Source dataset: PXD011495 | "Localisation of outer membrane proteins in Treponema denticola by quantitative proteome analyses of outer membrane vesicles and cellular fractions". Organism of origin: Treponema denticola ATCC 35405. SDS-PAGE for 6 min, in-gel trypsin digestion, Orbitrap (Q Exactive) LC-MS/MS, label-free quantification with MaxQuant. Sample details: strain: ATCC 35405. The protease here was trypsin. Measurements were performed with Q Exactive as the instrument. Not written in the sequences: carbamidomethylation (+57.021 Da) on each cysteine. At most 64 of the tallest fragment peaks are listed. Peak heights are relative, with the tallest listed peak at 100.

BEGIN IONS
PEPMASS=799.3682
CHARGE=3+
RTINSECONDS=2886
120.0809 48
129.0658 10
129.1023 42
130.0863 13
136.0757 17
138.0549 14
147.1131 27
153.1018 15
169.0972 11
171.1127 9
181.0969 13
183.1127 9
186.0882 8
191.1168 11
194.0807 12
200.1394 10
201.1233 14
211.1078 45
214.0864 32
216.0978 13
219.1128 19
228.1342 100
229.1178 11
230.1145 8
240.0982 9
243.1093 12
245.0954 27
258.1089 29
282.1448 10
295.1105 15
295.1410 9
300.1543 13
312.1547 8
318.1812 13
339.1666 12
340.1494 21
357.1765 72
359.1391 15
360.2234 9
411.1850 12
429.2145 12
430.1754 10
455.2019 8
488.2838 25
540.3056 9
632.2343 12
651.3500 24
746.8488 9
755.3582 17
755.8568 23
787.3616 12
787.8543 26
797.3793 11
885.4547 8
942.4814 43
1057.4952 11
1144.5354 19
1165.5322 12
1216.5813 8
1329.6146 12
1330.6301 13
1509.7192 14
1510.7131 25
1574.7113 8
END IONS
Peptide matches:
1. TNQGNYGIM[+15.9949]HVTEVDNTTNSGK, probability 60%
Measured neutral mass: 2395.083 Da
Annotation:
129.1023 y1-H2O
130.0863 y1-NH3
136.0757 Imm-Y
147.1131 y1
216.0978 b2
1165.5322 y11